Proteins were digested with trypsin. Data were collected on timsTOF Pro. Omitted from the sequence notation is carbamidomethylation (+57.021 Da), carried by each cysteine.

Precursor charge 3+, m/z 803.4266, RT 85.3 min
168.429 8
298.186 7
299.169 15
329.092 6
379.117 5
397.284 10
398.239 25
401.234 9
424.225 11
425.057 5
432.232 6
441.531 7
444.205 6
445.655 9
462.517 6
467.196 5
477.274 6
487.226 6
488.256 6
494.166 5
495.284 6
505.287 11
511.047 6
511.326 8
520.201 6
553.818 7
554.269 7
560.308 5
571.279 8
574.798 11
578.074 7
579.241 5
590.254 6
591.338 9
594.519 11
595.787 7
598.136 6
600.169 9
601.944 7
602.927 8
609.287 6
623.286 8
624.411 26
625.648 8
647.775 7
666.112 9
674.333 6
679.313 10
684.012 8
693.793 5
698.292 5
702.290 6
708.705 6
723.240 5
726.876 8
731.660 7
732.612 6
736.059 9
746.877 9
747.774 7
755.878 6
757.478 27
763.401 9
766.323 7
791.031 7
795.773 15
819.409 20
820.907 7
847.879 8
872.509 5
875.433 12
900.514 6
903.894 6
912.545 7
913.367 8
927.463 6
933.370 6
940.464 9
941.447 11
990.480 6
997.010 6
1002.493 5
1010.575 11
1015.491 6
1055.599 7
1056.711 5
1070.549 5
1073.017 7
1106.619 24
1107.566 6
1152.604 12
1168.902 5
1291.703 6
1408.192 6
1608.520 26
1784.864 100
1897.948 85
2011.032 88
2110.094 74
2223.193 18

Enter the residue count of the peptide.
Residue count: 22.

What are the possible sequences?
#1 NALVLIFEGCANPHDPTVSILK	very high, 99%

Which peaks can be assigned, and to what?
299.169 b3
397.284 internal-ALVL
398.239 b4
505.287 y9^2
511.326 b5
553.818 y10^2
624.411 b6
757.478 y7
819.409 y15^2
872.509 y8
900.514 b8
940.464 y17-H2O^2
997.010 y18-H2O^2
1106.619 y10
1291.703 y12
1784.864 y16
1897.948 y17
2011.032 y18
2110.094 y19
2223.193 y20

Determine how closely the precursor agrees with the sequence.
Expected m/z 803.4263; deviation +0.4 ppm.

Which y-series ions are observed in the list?
y7, y8, y9, y10, y12, y15, y16, y17, y18, y19 and y20.

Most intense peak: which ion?
m/z 1784.864 is assigned as y16, that is, the last 16 residues (FEGCANPHDPTVSILK), charge 1+.